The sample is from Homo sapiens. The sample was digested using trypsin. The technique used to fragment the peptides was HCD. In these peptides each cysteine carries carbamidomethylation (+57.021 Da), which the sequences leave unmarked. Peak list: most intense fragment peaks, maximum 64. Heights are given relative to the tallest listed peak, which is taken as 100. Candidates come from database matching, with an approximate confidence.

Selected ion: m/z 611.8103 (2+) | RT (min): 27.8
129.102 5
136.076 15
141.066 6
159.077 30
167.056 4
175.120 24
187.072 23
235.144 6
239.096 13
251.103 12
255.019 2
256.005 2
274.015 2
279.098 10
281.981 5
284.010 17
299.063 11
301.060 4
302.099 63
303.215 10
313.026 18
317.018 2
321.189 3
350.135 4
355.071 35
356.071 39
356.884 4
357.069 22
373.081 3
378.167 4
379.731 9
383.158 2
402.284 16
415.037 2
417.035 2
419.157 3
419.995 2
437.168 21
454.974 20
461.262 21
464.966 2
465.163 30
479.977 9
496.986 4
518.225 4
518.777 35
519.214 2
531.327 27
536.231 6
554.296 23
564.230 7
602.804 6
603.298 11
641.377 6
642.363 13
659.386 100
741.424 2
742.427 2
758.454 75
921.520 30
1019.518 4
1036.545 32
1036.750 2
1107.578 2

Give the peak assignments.
* 175.120 = y1
* 303.215 = y2
* 402.284 = y3
* 531.327 = y4
* 659.386 = y5
* 758.454 = y6
* 379.731 = y6²⁺
* 921.520 = y7
* 461.262 = y7²⁺
* 1036.545 = y8
* 518.777 = y8²⁺
* 1107.578 = y9
* 554.296 = y9²⁺
* 187.072 = b2
* 302.099 = b3
* 465.163 = b4
* 564.230 = b5
* 641.377 = y5-H2O
* 642.363 = y5-NH3
* 321.189 = y5-H2O²⁺
* 741.424 = y6-NH3
* 1019.518 = y8-NH3
* 159.077 = a2
* 437.168 = a4
* 602.804 = p-H2O²⁺
* 603.298 = p-NH3²⁺
* 251.103 = DY-CO internal
* 279.098 = DY internal
* 350.135 = ADY internal
* 378.167 = DYV internal
* 136.076 = immonium Y

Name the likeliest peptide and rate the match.
1) N(deam)ADYVQEVKR | 99%

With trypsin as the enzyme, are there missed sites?
The missed-cleavage count is 1, with no cut after K9.

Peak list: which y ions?
y1, y2, y3, y4, y5, y6, y7, y8 and y9.

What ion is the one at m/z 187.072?
The m/z 187.072 peak is b2, meaning the first 2 residues (NA), charge 1+.